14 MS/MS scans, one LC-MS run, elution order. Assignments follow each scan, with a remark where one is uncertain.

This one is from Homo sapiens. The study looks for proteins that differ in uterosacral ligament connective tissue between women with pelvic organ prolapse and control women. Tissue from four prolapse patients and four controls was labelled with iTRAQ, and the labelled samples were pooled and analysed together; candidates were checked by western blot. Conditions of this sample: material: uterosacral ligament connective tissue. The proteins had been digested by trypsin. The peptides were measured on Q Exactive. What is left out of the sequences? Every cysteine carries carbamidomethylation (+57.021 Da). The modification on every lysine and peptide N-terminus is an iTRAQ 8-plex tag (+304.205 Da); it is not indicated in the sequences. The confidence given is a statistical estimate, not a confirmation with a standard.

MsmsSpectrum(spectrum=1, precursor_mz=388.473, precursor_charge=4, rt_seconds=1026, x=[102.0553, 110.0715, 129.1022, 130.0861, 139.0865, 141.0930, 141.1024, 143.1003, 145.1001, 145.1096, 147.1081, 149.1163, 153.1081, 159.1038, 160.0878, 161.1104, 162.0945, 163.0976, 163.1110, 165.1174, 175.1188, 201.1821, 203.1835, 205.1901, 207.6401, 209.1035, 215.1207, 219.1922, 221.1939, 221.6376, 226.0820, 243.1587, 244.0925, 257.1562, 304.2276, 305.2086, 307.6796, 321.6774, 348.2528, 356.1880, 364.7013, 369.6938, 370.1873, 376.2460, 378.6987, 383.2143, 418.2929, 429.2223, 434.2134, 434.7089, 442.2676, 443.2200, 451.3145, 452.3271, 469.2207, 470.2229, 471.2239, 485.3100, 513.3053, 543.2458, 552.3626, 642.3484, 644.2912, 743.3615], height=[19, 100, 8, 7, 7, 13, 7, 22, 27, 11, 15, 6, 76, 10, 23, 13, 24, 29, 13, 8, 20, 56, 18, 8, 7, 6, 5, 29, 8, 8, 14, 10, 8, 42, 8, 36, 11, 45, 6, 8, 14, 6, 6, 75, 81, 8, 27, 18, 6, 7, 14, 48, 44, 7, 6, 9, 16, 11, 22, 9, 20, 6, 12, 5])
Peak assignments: 102.06 is Imm-E, 110.07 is Imm-H, 226.08 is internal EN-H2O, 244.09 is internal EN, 257.16 is b(2)²⁺, 305.21 is whole tag, 321.68 is b(3)²⁺, 348.25 is a(1), 369.69 is b(4)-H2O²⁺, 370.19 is b(4)-NH3²⁺, 376.25 is b(1), 378.70 is b(4)²⁺, 434.21 is b(5)-H2O²⁺, 434.71 is b(5)-NH3²⁺, 443.22 is b(5)²⁺, 451.31 is y(1), 485.31 is a(2), 513.31 is b(2), 552.36 is y(2), 642.35 is b(3)
Peptide call: AHENEITK with an M+1 precursor
ID confidence: secure, 99%
Competing matches: -

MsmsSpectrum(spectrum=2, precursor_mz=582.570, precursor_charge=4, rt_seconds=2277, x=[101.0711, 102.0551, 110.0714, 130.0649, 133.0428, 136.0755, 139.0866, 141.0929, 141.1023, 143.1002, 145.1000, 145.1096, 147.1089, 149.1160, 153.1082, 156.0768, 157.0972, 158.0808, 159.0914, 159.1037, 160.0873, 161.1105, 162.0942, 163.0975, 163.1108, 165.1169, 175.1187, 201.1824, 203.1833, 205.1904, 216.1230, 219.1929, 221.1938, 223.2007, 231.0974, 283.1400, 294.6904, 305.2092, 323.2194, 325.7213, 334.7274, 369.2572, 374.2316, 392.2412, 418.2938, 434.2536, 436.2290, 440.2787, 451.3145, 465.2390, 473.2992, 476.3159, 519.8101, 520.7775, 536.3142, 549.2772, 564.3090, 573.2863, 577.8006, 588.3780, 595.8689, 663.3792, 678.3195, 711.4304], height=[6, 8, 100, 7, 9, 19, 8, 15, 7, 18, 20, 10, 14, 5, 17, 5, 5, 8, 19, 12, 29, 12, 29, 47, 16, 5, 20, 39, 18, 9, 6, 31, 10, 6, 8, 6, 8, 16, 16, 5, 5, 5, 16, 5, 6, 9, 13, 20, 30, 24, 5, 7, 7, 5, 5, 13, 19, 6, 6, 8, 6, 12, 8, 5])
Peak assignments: none made
Peptide call: no reliable match

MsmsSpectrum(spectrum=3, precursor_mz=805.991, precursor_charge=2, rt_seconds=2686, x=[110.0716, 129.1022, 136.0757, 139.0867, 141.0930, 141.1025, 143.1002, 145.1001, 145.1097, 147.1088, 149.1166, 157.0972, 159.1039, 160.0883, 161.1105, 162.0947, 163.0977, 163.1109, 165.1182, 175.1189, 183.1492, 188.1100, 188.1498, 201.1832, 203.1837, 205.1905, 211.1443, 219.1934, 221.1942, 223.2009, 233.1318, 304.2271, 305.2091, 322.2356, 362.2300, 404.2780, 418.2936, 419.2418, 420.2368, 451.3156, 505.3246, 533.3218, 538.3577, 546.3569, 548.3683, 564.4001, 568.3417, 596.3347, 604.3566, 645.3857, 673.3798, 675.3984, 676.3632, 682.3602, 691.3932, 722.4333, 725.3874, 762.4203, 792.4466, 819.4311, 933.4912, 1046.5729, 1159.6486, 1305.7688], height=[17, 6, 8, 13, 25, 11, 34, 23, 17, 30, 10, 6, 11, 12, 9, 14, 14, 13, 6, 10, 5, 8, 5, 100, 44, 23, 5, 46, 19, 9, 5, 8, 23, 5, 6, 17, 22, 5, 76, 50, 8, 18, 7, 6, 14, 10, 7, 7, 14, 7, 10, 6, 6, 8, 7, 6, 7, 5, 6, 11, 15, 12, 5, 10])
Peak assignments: 305.21 is whole tag, 420.24 is b(1), 451.32 is y(1), 505.32 is a(2), 533.32 is b(2), 564.40 is y(2), 604.36 is b(3), 673.38 is b(4)-H2O, 691.39 is b(4), 762.42 is b(5), 933.49 is b(7), 1046.57 is b(8), 1159.65 is b(9)
Peptide call: DLASAGNLLK with an M+1 precursor
ID confidence: secure, 99%
Competing matches: -

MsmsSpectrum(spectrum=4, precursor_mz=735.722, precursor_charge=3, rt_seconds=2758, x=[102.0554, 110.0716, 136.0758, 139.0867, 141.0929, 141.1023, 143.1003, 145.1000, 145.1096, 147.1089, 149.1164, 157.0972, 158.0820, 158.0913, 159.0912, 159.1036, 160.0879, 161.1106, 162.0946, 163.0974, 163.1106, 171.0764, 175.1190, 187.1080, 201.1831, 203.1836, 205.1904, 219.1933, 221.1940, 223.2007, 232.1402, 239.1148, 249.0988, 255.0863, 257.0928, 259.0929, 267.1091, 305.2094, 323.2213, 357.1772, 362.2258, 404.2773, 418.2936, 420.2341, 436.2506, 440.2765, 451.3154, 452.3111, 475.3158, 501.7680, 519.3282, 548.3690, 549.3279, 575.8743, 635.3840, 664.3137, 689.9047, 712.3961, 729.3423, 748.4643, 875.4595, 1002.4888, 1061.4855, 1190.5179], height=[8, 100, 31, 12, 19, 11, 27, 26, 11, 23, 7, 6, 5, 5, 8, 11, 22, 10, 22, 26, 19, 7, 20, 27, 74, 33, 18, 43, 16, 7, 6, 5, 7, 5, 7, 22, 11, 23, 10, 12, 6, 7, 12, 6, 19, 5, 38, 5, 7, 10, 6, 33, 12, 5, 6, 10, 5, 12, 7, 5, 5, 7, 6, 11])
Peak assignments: 102.06 is Imm-E, 110.07 is Imm-H, 136.08 is Imm-Y, 305.21 is whole tag, 436.25 is b(1), 451.32 is y(1), 548.37 is y(2), 664.31 is b(8)²⁺, 712.40 is b(3), 875.46 is b(4)
Peptide call: MLYYGEEHELSPK with an M+1 precursor
ID confidence: probable, 85%
Competing matches: -

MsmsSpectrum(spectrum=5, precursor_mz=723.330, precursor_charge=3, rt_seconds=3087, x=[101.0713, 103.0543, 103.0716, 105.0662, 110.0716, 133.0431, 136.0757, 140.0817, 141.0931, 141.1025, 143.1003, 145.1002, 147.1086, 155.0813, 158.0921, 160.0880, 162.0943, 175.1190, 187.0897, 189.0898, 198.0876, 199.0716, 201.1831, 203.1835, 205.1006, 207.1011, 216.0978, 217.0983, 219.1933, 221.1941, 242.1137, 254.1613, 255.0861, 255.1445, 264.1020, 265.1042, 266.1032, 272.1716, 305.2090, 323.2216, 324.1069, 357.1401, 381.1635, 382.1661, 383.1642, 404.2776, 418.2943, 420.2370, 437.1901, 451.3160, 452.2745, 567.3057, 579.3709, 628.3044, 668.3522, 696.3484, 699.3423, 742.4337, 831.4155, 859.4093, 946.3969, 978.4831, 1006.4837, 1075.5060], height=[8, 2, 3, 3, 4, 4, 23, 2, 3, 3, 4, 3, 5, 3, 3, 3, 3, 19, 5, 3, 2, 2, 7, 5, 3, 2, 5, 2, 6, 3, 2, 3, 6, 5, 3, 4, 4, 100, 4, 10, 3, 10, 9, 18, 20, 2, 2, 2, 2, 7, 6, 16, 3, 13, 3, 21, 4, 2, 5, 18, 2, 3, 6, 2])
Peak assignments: 101.07 is Imm-Q, 133.04 is Imm-C(cam), 136.08 is Imm-Y, 155.08 is internal PG, 158.09 is y(1)-NH3, 175.12 is y(1), 198.09 is internal SQ-H2O, 216.10 is internal SQ, 242.11 is internal PGS, 254.16 is y(2)-H2O, 255.14 is y(2)-NH3, 272.17 is y(2), 357.14 is internal PGSD, 452.27 is b(1), 567.31 is b(2), 628.30 is y(6), 668.35 is a(3), 696.35 is b(3), 699.34 is y(7), 831.42 is a(4), 859.41 is b(4), 946.40 is y(9), 978.48 is a(5), 1006.48 is b(5), 1075.51 is b(6)-H2O
Peptide call: FDEYFSQSCAPGSDPR with an M+1 precursor
ID confidence: secure, 99%
Competing matches: -

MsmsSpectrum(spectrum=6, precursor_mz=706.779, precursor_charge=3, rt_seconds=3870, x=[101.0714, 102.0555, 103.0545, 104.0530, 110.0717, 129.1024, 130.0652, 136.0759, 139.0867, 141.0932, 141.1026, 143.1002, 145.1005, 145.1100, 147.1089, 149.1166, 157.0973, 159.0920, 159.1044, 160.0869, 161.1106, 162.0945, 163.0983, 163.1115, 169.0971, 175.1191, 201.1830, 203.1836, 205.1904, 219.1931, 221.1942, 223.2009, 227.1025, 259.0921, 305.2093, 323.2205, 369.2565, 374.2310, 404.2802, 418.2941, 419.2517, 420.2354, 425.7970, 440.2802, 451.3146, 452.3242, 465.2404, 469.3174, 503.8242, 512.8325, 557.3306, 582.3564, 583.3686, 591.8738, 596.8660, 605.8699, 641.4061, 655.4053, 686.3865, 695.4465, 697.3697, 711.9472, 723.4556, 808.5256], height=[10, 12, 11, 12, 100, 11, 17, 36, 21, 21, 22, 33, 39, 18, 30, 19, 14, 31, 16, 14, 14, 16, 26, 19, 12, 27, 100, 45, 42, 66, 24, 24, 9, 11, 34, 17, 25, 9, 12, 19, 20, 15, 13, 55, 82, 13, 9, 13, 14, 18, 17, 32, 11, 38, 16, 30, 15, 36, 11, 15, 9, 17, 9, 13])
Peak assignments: 104.05 is Imm-M, 159.09 is Imm-W, 305.21 is whole tag, 369.26 is b(1)²⁺, 425.80 is b(2)²⁺, 451.31 is y(1), 469.32 is b(3)²⁺, 503.82 is b(4)-H2O²⁺, 512.83 is b(4)²⁺, 582.36 is y(2), 596.87 is b(5)-H2O²⁺, 605.87 is b(5)²⁺, 655.41 is b(6)²⁺, 695.45 is y(3), 711.95 is b(7)²⁺, 808.53 is y(4)
Peptide call: KLSSWVLLMK with an M+1 precursor
ID confidence: secure, 99%
Competing matches: -

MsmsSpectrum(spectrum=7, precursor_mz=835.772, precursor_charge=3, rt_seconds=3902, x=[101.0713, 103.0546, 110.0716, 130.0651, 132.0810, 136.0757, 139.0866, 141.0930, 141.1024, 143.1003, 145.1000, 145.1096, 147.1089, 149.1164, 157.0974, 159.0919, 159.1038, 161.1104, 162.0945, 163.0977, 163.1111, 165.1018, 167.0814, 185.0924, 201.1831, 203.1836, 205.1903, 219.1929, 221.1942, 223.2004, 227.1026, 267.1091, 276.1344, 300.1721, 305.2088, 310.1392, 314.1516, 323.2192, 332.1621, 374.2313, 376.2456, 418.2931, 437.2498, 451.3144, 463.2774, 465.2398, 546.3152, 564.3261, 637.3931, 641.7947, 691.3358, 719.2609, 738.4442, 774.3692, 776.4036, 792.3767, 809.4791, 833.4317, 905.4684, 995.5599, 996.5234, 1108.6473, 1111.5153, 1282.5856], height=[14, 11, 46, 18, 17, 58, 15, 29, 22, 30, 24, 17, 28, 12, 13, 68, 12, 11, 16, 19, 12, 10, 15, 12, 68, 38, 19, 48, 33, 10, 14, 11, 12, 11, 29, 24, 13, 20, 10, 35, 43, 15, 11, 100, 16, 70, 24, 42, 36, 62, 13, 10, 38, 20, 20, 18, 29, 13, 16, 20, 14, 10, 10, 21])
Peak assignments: 136.08 is Imm-Y, 159.09 is Imm-W, 305.21 is whole tag, 376.25 is b(1), 451.31 is y(1), 463.28 is b(2), 546.32 is b(3)-H2O, 564.33 is b(3), 637.39 is y(2), 738.44 is y(3), 776.40 is b(5), 809.48 is y(4), 833.43 is b(6), 995.56 is y(5), 1108.65 is y(6), 1111.52 is b(8), 1282.59 is b(10)
Peptide call: ASTPN(+0.98)GYDNGIIWATWK with an M+2 precursor
ID confidence: probable, 90%
Competing matches: -

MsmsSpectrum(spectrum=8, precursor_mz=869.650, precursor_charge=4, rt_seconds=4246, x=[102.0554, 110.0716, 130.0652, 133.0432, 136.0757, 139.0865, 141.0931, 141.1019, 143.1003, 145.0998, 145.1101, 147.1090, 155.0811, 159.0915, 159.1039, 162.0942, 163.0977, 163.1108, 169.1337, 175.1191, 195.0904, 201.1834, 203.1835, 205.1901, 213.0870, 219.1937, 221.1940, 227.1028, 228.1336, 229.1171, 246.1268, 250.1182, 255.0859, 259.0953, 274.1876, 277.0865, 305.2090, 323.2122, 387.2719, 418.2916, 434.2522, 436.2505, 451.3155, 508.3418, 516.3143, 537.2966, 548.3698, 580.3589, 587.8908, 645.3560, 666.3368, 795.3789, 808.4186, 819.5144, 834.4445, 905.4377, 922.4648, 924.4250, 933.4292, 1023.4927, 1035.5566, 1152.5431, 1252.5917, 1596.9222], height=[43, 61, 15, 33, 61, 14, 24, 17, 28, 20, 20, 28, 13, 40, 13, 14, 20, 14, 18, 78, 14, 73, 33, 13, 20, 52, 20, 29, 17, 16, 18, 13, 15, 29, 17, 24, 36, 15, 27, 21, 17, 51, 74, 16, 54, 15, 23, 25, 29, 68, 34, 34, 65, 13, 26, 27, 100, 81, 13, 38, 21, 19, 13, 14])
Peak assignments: 102.06 is Imm-E, 110.07 is Imm-H, 133.04 is Imm-C(cam), 136.08 is Imm-Y, 175.12 is y(1), 228.13 is internal IN, 229.12 is internal EV, 274.19 is y(2), 277.09 is internal EM(+15.99), 387.27 is y(3), 436.25 is b(1), 516.31 is y(4), 537.30 is b(2), 645.36 is y(5), 666.34 is b(3), 795.38 is b(4), 808.42 is y(6), 905.44 is y(7)-NH3, 922.46 is y(7), 924.43 is b(5), 1023.49 is b(6), 1035.56 is y(8), 1152.54 is b(7), 1252.59 is y(10)
Peptide call: MTEEEVEM(+15.99)LVAGHEDSNGCINYEELVR with an M+2 precursor
ID confidence: favoured, 75%
Competing matches: MTEEEVEM(+15.99)LVAGHEDSN(+0.98)GCINYEELVR with an M+1 precursor (outside chance, 20%)

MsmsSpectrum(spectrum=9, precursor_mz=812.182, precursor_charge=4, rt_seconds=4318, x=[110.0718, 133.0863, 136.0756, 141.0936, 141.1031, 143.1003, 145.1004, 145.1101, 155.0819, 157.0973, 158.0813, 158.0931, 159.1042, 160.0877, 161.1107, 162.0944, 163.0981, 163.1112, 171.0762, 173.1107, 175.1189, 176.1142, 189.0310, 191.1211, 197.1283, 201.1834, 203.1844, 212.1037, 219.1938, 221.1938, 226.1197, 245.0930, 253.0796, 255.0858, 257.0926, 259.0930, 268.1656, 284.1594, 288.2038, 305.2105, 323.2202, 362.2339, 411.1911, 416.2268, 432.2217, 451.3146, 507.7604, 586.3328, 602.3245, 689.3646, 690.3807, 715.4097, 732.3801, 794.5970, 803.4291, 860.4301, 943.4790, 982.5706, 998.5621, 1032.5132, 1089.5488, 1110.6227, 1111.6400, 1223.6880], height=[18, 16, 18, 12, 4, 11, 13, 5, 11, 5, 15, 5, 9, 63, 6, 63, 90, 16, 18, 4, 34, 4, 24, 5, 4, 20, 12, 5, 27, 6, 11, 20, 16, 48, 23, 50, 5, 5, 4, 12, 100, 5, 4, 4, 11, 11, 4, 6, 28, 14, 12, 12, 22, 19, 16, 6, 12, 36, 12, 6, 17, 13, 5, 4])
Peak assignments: 158.09 is y(1)-NH3, 160.09 is y(3)²⁺, 175.12 is y(1), 226.12 is internal AGP, 268.17 is internal PGI, 284.16 is internal GLP(+15.99), 305.21 is whole tag, 362.23 is b(1), 432.22 is y(4), 602.32 is y(6), 715.41 is y(7), 732.38 is b(5), 803.43 is b(6), 860.43 is b(7), 943.48 is b(8)-H2O, 982.57 is y(10), 1032.51 is b(9), 1089.55 is b(10), 1110.62 is y(12), 1223.69 is y(13)
Peptide call: GPSGEAGTAGPP(+15.99)GTP(+15.99)GPQGLLGAPGILGLP(+15.99)GSR
ID confidence: outside chance, 30%
Competing matches: -

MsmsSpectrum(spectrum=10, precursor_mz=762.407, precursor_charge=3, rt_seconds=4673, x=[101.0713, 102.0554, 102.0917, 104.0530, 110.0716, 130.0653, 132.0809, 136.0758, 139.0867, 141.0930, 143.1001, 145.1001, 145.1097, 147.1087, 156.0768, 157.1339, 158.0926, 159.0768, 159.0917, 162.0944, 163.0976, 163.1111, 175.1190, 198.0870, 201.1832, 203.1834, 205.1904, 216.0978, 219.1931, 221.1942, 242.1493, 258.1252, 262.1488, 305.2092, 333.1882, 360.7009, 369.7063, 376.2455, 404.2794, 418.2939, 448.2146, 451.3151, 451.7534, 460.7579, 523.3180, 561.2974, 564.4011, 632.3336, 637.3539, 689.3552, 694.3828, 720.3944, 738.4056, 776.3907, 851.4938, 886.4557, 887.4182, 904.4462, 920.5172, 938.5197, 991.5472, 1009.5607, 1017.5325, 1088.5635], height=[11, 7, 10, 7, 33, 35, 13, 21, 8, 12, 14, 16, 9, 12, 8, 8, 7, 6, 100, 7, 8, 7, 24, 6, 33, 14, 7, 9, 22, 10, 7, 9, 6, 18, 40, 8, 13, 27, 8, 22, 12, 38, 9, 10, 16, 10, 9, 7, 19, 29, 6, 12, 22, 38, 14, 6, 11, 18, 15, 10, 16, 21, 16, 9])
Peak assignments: 101.07 is Imm-Q, 158.09 is y(1)-NH3, 159.08 is internal SA, 159.09 is Imm-W, 175.12 is y(1), 216.10 is y(4)-NH3²⁺, 242.15 is internal LQ, 258.13 is internal AW, 262.15 is y(2), 305.21 is whole tag, 333.19 is y(3), 376.25 is b(1), 448.21 is y(4), 523.32 is b(2), 561.30 is y(5), 632.33 is y(6), 637.35 is b(3), 689.36 is y(7), 720.39 is b(4)-H2O, 738.41 is b(4), 776.39 is y(8), 851.49 is b(5), 887.42 is y(9)-NH3, 904.45 is y(9), 920.52 is b(6)-H2O, 938.52 is b(6), 991.55 is b(7)-H2O, 1009.56 is b(7), 1017.53 is y(10), 1088.56 is y(11)
Peptide call: AFNTISAWALQSGALDASR with an M+2 precursor
ID confidence: secure, 99%
Competing matches: -

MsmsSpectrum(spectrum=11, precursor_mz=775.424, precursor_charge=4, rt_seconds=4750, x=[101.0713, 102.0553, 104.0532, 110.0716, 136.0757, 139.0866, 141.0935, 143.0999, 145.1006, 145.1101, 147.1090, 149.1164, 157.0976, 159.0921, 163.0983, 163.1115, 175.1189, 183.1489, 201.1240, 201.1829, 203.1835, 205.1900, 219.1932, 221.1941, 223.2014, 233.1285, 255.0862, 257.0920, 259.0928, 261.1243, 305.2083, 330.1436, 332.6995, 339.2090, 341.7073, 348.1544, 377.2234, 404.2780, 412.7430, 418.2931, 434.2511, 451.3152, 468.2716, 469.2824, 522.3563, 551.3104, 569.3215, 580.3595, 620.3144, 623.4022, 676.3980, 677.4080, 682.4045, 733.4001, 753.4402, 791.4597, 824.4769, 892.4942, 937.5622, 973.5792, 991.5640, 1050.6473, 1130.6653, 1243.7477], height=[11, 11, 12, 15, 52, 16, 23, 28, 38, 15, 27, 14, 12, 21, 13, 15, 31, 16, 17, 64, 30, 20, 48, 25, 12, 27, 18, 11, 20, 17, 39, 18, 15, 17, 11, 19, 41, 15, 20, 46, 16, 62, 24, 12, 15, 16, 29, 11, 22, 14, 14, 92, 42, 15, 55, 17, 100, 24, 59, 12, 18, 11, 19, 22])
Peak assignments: 102.06 is Imm-E, 136.08 is Imm-Y, 330.14 is internal SPY-H2O, 339.21 is y(3)²⁺, 348.15 is internal SPY, 468.27 is b(1), 551.31 is b(2)-H2O, 569.32 is b(2), 580.36 is y(2), 677.41 is y(3), 682.40 is b(3), 753.44 is b(4), 791.46 is y(4), 824.48 is b(5), 892.49 is y(5), 937.56 is b(6), 991.56 is y(6), 1050.65 is b(7)
Peptide call: YTIAALLSPYSYSTTAVVTNPKE with an M+1 precursor
ID confidence: secure, 99%
Competing matches: -

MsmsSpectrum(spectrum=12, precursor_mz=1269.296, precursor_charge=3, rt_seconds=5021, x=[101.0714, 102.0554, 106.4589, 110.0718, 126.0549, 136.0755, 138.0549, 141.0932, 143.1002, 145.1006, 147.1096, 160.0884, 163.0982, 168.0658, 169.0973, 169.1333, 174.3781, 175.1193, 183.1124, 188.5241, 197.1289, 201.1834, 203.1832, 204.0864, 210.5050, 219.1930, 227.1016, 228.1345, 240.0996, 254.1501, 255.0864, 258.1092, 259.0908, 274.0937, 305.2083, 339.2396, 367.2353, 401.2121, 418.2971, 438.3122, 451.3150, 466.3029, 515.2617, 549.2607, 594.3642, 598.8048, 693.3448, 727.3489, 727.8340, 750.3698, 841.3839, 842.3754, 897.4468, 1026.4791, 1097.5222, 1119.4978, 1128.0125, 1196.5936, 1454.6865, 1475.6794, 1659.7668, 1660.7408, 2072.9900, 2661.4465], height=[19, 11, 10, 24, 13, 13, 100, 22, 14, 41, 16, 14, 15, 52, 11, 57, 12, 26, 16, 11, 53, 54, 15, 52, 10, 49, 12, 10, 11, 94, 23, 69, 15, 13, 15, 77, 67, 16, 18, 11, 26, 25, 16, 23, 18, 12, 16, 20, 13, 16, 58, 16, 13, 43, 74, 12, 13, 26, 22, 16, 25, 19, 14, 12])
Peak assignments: 101.07 is Imm-Q, 102.06 is Imm-E, 136.08 is Imm-Y, 175.12 is y(1), 401.21 is y(3), 515.26 is y(4), 693.34 is b(3), 750.37 is b(4), 841.38 is y(6), 897.45 is b(5), 1026.48 is b(6), 1097.52 is b(7), 1196.59 is b(8), 1659.77 is y(14)
Peptide call: ECVGFEAVQEVPVGLVQPASATLYDYYNPER with an M+1 precursor
ID confidence: probable, 85%
Competing matches: -

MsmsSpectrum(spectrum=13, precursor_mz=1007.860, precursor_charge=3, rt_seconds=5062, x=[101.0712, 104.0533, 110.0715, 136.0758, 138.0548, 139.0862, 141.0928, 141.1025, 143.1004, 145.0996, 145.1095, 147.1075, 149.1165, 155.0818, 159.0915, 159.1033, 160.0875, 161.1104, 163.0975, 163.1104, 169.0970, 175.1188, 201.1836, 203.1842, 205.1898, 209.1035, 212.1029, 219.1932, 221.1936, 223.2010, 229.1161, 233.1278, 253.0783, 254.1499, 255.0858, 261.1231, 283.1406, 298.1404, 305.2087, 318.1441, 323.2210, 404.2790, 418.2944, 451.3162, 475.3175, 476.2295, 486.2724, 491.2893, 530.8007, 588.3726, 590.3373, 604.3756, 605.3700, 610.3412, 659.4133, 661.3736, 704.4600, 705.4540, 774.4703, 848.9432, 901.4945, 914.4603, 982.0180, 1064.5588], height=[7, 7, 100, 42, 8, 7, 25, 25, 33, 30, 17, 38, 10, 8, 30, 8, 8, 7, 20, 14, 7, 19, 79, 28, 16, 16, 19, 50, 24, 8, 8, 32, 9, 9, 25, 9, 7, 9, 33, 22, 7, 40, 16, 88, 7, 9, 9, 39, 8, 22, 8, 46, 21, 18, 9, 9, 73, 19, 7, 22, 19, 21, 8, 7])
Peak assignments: 136.08 is Imm-Y, 159.09 is Imm-W, 254.15 is internal PGV, 298.14 is internal PAE, 305.21 is whole tag, 318.14 is internal PYG, 451.32 is y(1), 491.29 is b(1), 604.38 is b(2), 704.46 is y(4), 901.49 is b(5), 1064.56 is b(6)
Peptide call: WLPAEYEDGFSLPYGWTPGVK with an M+1 precursor
ID confidence: favoured, 70%
Competing matches: -

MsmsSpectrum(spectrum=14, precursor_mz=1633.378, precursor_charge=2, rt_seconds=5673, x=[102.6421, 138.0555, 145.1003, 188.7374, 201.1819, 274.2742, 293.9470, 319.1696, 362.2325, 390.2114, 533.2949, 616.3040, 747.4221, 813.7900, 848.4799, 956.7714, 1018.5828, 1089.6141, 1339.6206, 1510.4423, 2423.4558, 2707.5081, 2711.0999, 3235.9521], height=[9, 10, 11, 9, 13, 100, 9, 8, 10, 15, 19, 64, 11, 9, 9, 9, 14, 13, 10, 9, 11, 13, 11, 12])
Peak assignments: 319.17 is y(3), 362.23 is b(1), 390.21 is y(4), 533.29 is b(3), 616.30 is y(6), 747.42 is b(5), 848.48 is b(6), 1018.58 is b(8), 1089.61 is b(9)
Peptide call: GGNTLTGLALNYIFENSFKPEAGSR with an M+1 precursor
ID confidence: probable, 85%
Competing matches: -